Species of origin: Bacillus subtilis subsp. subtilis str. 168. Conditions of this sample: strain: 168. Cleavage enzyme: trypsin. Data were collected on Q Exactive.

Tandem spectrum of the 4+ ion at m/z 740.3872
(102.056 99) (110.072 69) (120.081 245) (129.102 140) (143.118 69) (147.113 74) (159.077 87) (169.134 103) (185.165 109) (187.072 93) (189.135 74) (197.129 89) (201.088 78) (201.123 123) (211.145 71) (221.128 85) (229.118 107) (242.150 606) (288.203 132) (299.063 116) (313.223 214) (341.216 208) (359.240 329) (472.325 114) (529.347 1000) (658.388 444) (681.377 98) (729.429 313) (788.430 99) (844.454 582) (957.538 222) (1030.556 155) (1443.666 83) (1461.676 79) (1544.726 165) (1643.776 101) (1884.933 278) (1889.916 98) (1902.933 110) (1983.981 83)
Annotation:
189.135 y1 +R(+14.02)
288.203 y2 +V
359.240 y3 +A
472.325 y4 +I
529.347 y5 +G
658.388 y6 +E
729.429 y7 +A
844.454 y8 +D
957.538 y9 +L
242.150 b3 +AGL
341.216 b4 +V
1902.933 b18
1884.933 b18-H2O
1983.981 b19-H2O
313.223 a4
159.077 DA-CO internal
187.072 DA internal
201.088 AE internal
201.123 VT internal
229.118 LD internal
102.056 immonium E
110.072 immonium H
120.081 immonium F
Sequence: AGLVTFNLDDVHPHDVATVLDAEGIAVR(+14.02)
Est. probability: 40%
Neutral mass: 2957.520 Da